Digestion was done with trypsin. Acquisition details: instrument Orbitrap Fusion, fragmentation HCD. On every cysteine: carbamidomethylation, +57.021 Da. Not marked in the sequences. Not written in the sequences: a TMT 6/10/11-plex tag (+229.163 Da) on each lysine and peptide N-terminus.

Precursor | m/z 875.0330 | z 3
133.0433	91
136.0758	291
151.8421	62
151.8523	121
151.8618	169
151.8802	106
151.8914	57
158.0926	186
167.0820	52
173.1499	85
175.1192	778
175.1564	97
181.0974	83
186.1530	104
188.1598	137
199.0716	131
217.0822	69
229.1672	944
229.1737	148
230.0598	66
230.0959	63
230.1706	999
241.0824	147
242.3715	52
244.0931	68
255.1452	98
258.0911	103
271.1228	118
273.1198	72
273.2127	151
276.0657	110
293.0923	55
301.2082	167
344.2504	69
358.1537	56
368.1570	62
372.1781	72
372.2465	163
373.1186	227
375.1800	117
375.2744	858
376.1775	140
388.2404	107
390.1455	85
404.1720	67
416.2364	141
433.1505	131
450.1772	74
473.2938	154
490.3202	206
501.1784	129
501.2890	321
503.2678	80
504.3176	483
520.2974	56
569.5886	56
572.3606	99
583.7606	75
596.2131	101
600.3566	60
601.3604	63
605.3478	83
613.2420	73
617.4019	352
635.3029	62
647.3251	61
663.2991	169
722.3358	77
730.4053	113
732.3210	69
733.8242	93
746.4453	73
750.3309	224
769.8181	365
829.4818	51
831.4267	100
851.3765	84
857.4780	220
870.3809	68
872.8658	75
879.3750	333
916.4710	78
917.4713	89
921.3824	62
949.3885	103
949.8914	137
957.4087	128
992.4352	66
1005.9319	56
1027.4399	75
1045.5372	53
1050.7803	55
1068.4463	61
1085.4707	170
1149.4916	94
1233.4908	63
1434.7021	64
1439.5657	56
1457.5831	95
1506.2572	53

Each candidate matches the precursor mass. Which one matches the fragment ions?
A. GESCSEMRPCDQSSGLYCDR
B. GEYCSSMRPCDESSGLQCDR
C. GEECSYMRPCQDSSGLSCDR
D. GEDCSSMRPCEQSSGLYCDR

Answer A: GESCSEMRPCDQSSGLYCDR. The b and y ion matches total 17 for A, 3 for B, 4 for C and 10 for D.

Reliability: almost certain, 99%
Annotated peaks: 175.1192 [y1]; 450.1772 [y3]; 613.2420 [y4]; 870.3809 [y7]; 957.4087 [y8]; 1085.4707 [y9]; 1457.5831 [y12]; 872.8658 [y14++]; 416.2364 [b2]; 503.2678 [b3]; 663.2991 [b4]; 750.3309 [b5]; 879.3750 [b6]; 583.7606 [b8++]; 769.8181 [b11++]; 949.3885 [b15++]; 1005.9319 [b16++]; 158.0926 [y1-NH3]; 273.1198 [y2-NH3]; 433.1505 [y3-NH3]; 217.0822 [y3-NH3++]; 596.2131 [y4-NH3]; 1068.4463 [y9-NH3]; 1439.5657 [y12-H2O]; 732.3210 [b5-H2O]; 1149.4916 [b8-NH3]; 388.2404 [a2]; 635.3029 [a4]; 722.3358 [a5]; 851.3765 [a6]; 373.1186 [int(PCD)]; 501.1784 [int(PCDQ)]; 133.0433 [imm C(cam)]; 136.0758 [imm Y]; 230.1706 [cleaved tag]; 949.8914 [b15++ iso1]